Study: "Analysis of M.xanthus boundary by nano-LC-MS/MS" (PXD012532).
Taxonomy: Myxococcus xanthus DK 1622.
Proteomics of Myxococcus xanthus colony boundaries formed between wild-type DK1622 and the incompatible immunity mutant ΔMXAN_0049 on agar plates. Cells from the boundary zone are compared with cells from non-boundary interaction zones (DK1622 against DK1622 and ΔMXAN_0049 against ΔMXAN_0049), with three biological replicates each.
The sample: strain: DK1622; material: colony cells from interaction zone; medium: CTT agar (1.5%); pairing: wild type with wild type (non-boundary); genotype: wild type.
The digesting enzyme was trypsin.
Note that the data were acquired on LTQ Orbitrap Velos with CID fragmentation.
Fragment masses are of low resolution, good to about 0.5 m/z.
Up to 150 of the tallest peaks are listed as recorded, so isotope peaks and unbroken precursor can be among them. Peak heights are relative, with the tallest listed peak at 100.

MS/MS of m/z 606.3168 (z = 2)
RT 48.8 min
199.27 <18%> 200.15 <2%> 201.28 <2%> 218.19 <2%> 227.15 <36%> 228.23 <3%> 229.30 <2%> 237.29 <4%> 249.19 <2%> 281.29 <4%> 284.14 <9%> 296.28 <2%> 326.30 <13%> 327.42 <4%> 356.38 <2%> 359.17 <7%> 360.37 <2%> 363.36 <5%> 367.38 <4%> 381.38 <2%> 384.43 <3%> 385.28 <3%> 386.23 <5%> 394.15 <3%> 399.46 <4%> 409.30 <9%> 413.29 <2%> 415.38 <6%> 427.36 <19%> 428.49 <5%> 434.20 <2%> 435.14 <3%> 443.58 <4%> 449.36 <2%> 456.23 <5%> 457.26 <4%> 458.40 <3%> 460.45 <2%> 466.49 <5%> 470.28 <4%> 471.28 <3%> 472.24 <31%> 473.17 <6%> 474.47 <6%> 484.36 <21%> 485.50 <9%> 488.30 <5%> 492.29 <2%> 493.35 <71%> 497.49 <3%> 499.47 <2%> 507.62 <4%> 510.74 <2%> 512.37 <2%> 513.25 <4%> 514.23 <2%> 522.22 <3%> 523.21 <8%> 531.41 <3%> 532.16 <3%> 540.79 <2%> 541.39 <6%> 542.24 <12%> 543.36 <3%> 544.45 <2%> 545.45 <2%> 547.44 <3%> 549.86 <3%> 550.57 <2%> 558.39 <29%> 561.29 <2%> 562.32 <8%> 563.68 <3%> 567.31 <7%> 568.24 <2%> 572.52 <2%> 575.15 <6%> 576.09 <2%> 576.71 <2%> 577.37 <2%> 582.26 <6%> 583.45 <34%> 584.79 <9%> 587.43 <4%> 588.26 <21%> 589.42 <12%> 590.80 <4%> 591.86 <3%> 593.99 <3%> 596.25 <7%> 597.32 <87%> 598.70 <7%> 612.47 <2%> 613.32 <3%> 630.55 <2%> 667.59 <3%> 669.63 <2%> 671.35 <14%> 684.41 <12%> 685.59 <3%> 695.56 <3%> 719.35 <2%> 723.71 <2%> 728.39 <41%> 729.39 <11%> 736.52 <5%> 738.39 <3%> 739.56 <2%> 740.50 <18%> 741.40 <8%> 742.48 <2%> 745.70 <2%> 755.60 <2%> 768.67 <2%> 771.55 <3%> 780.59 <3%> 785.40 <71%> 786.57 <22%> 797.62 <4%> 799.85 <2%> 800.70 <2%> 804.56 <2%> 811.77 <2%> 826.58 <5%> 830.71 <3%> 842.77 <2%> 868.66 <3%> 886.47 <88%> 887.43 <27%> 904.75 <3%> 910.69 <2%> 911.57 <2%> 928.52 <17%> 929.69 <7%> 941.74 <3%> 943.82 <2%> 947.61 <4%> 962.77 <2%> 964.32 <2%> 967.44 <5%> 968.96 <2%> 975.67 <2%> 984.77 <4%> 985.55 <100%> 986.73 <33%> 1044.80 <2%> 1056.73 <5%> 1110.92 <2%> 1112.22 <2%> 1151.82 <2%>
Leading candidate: IIVTGGAQGMGAH
Match probability: 0.99
Runners-up: none
PTMs: none
Elemental formula: C51H86N16O16S
Precursor error: +5.1 ppm
Matched intensity: 59%
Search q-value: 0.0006
Source protein: Oxidoreductase, short chain dehydrogenase/reductase family (MXAN_0211, Q1DFT0)
Protein positions: 8-20
Species: Myxococcus xanthus
Peptide ends: one end was not made by the enzyme
Order taken from the database: G9-M10, A12-H13
Marked peaks: 199.27 a(2); 227.15 y(2); 284.14 y(3); 326.30 b(3); 409.30 b(4)-H2O; 427.36 b(4); 428.49 b(4) iso1; 472.24 y(5); 473.17 y(5) iso1; 484.36 b(5); 485.50 b(5) iso1; 493.35 y(11)++; 541.39 b(6); 597.32 precursor-H2O++; 612.47 b(7); 671.35 y(7); 728.39 y(8); 729.39 y(8) iso1; 740.50 b(8); 741.40 b(8) iso1; 785.40 y(9); 786.57 y(9) iso1; 886.47 y(10); 887.43 y(10) iso1; 928.52 b(10); 929.69 b(10) iso1; 985.55 y(11) or b(11)